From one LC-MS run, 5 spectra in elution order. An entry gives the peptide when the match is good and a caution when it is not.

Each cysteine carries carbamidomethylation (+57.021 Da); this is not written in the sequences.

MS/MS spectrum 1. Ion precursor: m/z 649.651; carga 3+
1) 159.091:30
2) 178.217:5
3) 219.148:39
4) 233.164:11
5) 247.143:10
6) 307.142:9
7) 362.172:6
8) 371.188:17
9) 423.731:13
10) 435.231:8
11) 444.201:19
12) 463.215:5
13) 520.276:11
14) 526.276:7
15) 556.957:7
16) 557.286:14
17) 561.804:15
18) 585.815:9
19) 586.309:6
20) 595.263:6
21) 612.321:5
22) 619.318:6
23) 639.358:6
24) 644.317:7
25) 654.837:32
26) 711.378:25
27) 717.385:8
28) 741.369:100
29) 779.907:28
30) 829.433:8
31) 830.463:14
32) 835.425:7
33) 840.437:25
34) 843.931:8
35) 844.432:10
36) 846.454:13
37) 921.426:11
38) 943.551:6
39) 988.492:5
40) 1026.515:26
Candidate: VFDTGSSNLWVPSIHCK
Confidence in the match: 0.99
PTMs: only the fixed ones | Molecular formula: C87H131N23O26S | Bonds covered: 10 of 16 | Neutral mass: 1945.931 Da
Fragment assignments: 307.142 = y2 | 444.201 = y3 | 557.286 = y4 | 644.317 = y5 | 741.369 = y6 | 371.188 = y6²⁺ | 840.437 = y7 | 1026.515 = y8 | 247.143 = b2 | 362.172 = b3 | 463.215 = b4 | 921.426 = b9 | 219.148 = a2 | 435.231 = int PSIH | 595.263 = int PSIHC | 159.091 = imm(W)

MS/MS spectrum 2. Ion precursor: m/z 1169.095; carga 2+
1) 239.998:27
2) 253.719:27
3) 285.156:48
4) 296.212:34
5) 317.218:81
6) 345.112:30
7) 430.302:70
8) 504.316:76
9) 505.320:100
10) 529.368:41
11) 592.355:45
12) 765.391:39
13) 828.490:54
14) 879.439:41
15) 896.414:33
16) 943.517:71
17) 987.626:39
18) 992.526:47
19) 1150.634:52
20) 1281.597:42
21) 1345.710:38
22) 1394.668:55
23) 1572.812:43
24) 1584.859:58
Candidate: NGLLTEHNICEINGQNVIGLK at M+1
Confidence in the match: 0.90
PTMs: only the fixed ones | Molecular formula: C99H166N30O33S | Bonds covered: 10 of 20 | Neutral mass: 2336.175 Da (M+1 peak)
Fragment assignments: 317.218 = y3 | 430.302 = y4 | 529.368 = y5 | 828.490 = y8 | 285.156 = b3 | 765.391 = b7 | 879.439 = b8 | 992.526 = b9 | 1281.597 = b11 | 1394.668 = b12

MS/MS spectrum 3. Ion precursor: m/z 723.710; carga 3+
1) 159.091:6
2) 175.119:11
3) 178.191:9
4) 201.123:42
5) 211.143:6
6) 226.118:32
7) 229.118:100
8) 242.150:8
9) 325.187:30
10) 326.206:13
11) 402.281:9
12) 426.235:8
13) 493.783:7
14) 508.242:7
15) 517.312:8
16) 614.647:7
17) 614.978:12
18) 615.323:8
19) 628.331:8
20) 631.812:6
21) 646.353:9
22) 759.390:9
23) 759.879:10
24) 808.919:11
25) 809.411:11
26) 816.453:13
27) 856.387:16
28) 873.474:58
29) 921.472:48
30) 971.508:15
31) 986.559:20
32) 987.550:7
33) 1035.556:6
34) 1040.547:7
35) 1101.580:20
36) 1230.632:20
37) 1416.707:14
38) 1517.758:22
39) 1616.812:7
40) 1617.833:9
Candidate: VEVPQVTWEDIGGLEDVKR
Confidence in the match: 0.99
PTMs: none | Molecular formula: C96H153N25O32 | Bonds covered: 14 of 18 | Neutral mass: 2168.108 Da
Fragment assignments: 175.119 = y1 | 402.281 = y3 | 517.312 = y4 | 646.353 = y5 | 816.453 = y7 | 873.474 = y8 | 986.559 = y9 | 493.783 = y9²⁺ | 1101.580 = y10 | 1230.632 = y11 | 1416.707 = y12 | 1517.758 = y13 | 759.390 = y13²⁺ | 1616.812 = y14 | 808.919 = y14²⁺ | 921.472 = y16²⁺ | 614.647 = y16³⁺ | 229.118 = b2 | 628.331 = y5-H2O | 201.123 = a2 | 226.118 = int PQ | 325.187 = int VPQ | 426.235 = int PQVT | 159.091 = imm(W) | 614.978 = y16³⁺ M+1

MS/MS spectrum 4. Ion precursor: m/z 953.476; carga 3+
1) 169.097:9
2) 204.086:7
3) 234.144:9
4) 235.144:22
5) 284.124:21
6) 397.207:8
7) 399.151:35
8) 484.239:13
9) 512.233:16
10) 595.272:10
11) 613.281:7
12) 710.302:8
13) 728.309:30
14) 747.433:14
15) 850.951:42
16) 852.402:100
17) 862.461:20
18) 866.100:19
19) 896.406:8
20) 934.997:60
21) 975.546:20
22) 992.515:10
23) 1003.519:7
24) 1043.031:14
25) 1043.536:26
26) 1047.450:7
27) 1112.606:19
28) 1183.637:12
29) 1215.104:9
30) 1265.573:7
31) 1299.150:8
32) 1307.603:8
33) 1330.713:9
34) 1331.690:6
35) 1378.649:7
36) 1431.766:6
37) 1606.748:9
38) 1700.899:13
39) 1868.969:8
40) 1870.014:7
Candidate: YVPADDLTDPAPATTFAHLDATTVLSR
Confidence in the match: 0.90
PTMs: none | Molecular formula: C127H196N32O43 | Bonds covered: 13 of 26 | Neutral mass: 2857.406 Da
Fragment assignments: 747.433 = y7 | 862.461 = y8 | 975.546 = y9 | 1112.606 = y10 | 1183.637 = y11 | 1330.713 = y12 | 1431.766 = y13 | 1700.899 = y16 | 850.951 = y16²⁺ | 1868.969 = y18 | 934.997 = y18²⁺ | 992.515 = y19²⁺ | 1043.031 = y20²⁺ | 866.100 = y25³⁺ | 1299.150 = b25²⁺ | 235.144 = a2 | 169.097 = int PA | 284.124 = int PAD | 399.151 = int PADD | 512.233 = int PADDL | 613.281 = int PADDLT | 1043.536 = y20²⁺ M+1

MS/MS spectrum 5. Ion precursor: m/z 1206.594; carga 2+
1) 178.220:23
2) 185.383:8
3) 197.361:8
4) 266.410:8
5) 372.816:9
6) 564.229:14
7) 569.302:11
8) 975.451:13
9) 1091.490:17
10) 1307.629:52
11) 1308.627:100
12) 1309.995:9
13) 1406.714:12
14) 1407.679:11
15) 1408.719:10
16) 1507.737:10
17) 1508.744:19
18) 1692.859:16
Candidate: GSQQYR[Deamidated]ALTVPELTQQMFDAK
Confidence in the match: 0.55
Neutral mass: 2411.173 Da
Fragment assignments: 1307.629 = y11 | 1406.714 = y12 | 1507.737 = y13

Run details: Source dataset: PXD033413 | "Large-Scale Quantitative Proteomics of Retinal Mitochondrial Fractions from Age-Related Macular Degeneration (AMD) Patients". The sample was sourced from Homo sapiens. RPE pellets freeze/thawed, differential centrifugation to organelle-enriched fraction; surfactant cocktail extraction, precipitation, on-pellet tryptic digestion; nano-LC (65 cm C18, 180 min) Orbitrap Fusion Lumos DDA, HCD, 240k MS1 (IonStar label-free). Sample conditions: material: retinal pigment epithelium, organelle-enriched fraction; clinical group: no AMD (Minnesota Grading System stage 1). Proteolysis: trypsin. Mass spectrometer used: Orbitrap Fusion Lumos.